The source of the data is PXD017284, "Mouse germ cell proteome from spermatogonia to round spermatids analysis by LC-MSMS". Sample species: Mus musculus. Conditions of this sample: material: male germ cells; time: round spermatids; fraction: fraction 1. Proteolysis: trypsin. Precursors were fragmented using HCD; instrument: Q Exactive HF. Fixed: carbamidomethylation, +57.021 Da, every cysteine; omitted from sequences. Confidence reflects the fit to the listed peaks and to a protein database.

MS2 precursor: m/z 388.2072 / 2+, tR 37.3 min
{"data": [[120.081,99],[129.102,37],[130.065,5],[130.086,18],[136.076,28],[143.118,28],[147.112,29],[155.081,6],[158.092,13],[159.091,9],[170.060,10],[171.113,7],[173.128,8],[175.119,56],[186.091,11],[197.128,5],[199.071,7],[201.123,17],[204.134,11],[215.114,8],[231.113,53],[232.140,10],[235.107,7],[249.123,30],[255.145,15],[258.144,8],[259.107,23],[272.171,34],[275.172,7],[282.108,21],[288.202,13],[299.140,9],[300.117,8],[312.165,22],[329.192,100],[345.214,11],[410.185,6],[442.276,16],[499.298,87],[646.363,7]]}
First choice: EFGLGPR
ID confidence: confident
Mods: none | Calculated monoisotopic mass: 774.4024 Da | Bonds covered: 6 of 6 | Precursor neutral mass: 774.400 Da | Residues whose order the peaks leave open: none
Peak labels:
- y3, 329.192
- imm. F, 120.081
- y5, 499.298
- y1, 175.119
- y2, 272.171
- a2, 249.123
- int. GL-CO, 143.118
- b2-H2O, 259.107
- y3-NH3, 312.165
- y4, 442.276
- y2-NH3, 255.145
- y1-NH3, 158.092
- y6, 646.363
- int. GL, 171.113
- int. GP, 155.081